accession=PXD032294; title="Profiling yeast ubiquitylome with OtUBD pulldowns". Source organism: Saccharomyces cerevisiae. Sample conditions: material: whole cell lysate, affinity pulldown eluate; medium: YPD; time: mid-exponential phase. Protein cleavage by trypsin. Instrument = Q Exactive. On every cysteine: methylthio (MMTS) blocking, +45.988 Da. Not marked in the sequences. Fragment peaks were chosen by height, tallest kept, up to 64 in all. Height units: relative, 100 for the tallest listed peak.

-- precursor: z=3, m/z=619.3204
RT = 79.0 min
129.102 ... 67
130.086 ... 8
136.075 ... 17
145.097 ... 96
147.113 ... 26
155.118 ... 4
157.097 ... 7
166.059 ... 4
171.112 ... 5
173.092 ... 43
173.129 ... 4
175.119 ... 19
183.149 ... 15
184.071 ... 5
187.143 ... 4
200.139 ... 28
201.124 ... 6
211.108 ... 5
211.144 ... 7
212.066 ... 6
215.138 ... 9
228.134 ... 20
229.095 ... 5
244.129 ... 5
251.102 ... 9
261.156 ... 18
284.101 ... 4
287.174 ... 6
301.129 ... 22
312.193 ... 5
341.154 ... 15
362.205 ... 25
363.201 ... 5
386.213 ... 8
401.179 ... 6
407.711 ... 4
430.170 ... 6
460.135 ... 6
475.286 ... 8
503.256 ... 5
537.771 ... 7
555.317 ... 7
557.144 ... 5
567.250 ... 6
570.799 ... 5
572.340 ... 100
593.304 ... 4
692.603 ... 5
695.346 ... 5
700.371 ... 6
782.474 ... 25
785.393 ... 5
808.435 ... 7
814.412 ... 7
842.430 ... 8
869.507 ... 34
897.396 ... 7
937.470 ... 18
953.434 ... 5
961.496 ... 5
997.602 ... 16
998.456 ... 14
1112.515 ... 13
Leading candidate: TANNDDDIKSPIPITNK 0.99
Modified residues: none | Theoretical neutral mass: 1854.9323 Da | Precursor mass error: +3.8 ppm | Explained intensity: 61% | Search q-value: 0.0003 | Species: Saccharomyces cerevisiae | Measured neutral mass: 1854.939 Da | Residues the ladder does not order: T1-A2, D5-I8, P11-I12
Fragment matches: 147.11 (y1), 261.16 (y2), 362.21 (y3), 475.29 (y4), 572.34 (y5), 782.47 (y7), 869.51 (y8), 997.60 (y9), 842.43 (y15(2+)), 173.09 (b2), 401.18 (b4), 129.10 (y1-H2O), 130.09 (y1-NH3), 244.13 (y2-NH3), 555.32 (y5-NH3), 145.10 (a2), 183.15 (PI-CO internal), 187.14 (IT-CO internal), 211.14 (PI internal), 215.14 (IT internal), 229.10 (NN internal), 312.19 (PIT internal)